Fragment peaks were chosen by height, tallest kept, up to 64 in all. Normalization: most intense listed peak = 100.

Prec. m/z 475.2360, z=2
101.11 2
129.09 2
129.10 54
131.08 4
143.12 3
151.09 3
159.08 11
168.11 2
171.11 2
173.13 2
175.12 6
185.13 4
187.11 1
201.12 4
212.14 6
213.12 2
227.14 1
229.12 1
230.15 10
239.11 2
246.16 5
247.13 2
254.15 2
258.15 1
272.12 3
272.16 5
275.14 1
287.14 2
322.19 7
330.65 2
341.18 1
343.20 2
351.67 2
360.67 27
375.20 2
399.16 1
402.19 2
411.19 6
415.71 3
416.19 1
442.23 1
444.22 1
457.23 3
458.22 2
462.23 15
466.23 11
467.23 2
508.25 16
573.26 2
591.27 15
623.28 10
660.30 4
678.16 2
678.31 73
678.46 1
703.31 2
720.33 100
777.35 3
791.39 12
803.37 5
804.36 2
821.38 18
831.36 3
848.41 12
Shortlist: {"TGLSESEAR": "secure"}
Modified residues: none; Elemental formula: C37H64N12O17; Calculated mass: 948.4512 Da; Precursor mass error: +6.5 ppm; Share of listed intensity explained: 35%; Protein match: NADPH-dependent 2,4-dienoyl-CoA reductase, sulfur reductase (SAMN02745219_03268, A0A1M6LXL7); Observed mass: 948.457 Da; Order not fixed by the main ion series: none
Peak labels:
101.11 2 unassigned
129.09 2 unassigned
129.10 54 unassigned
131.08 4 a2+
143.12 3 unassigned
151.09 3 unassigned
159.08 11 b2+
168.11 2 unassigned
171.11 2 unassigned
173.13 2 unassigned
175.12 6 y1+
185.13 4 unassigned
187.11 1 unassigned
201.12 4 unassigned
212.14 6 unassigned
213.12 2 unassigned
227.14 1 unassigned
229.12 1 unassigned
230.15 10 unassigned
239.11 2 unassigned
246.16 5 y2+
247.13 2 unassigned
254.15 2 b3-H2O+
258.15 1 int(GLS)
272.12 3 unassigned
272.16 5 b3+
275.14 1 unassigned
287.14 2 y5-H2O++
322.19 7 unassigned
330.65 2 y6-H2O++
341.18 1 b4-H2O+
343.20 2 unassigned
351.67 2 unassigned
360.67 27 unassigned
375.20 2 y3+
399.16 1 unassigned
402.19 2 unassigned
411.19 6 unassigned
415.71 3 y8-H2O++
416.19 1 unassigned
442.23 1 unassigned
444.22 1 y4-H2O+
457.23 3 unassigned
458.22 2 unassigned
462.23 15 y4+
466.23 11 unassigned
467.23 2 unassigned
508.25 16 unassigned
573.26 2 y5-H2O+
591.27 15 y5+
623.28 10 unassigned
660.30 4 y6-H2O+
678.16 2 unassigned
678.31 73 y6+
678.46 1 unassigned
703.31 2 unassigned
720.33 100 unassigned
777.35 3 unassigned
791.39 12 y7+
803.37 5 unassigned
804.36 2 unassigned
821.38 18 unassigned
831.36 3 unassigned
848.41 12 y8+

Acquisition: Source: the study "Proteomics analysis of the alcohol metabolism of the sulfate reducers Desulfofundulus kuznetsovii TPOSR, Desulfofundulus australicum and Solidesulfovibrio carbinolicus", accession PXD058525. Experimental condition: organism: Desulfofundulus kuznetsovii; strain: TPOSR; material: cells; genotype: wild type; treatment: electron donor: lactate (control); dose: 20 mM; time: mid-exponential phase; setting: 55 °C. The sample was digested using trypsin. Setup: Orbitrap Exploris 480, HCD.